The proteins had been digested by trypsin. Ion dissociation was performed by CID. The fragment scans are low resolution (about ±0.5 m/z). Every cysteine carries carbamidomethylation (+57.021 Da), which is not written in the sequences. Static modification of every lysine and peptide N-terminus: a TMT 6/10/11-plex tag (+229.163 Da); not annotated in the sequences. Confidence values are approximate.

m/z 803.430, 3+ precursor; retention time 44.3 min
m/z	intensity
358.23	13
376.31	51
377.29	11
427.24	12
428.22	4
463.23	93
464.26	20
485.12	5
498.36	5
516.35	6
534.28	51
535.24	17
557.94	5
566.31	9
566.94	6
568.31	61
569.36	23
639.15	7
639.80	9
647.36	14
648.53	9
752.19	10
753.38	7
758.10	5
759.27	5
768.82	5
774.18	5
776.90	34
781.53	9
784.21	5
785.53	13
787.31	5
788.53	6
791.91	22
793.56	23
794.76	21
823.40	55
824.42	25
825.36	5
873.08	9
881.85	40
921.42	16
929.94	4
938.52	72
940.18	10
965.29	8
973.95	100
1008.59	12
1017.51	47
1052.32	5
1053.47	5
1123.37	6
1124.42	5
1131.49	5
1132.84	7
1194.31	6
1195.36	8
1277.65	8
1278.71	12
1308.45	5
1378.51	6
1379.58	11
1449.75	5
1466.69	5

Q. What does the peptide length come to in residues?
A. It has 18 residues.

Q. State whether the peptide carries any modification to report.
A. No reportable modification.

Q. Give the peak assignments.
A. 358.23 [b1 or y1-18], 376.31 [y1], 377.29 [y1 M+1], 427.24 [a2], 463.23 [y2], 464.26 [y2 M+1], 516.35 [y3-18], 534.28 [y3], 535.24 [y3 M+1], 566.31 [y8^2], 568.31 [b3], 569.36 [b3 M+1], 639.80 [b10^2], 647.36 [y4], 752.19 [b12^2], 793.56 [y12^2], 823.40 [b6], 824.42 [b6 M+1], 881.85 [b14^2], 921.42 [y15^2], 973.95 [b16^2], 1131.49 [y8], 1277.65 [b10]

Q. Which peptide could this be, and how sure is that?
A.
#1 QPLPSAPENNPEEELASK (99%)

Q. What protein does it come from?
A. Aurora kinase A (AURKA, O14965), residues 100 to 117.

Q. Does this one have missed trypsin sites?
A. Zero.

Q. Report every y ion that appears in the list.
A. y1, y2, y3, y4, y8, y12 and y15.

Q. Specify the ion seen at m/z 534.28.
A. At m/z 534.28: y3, corresponding to the last 3 residues (ASK), charge 1+.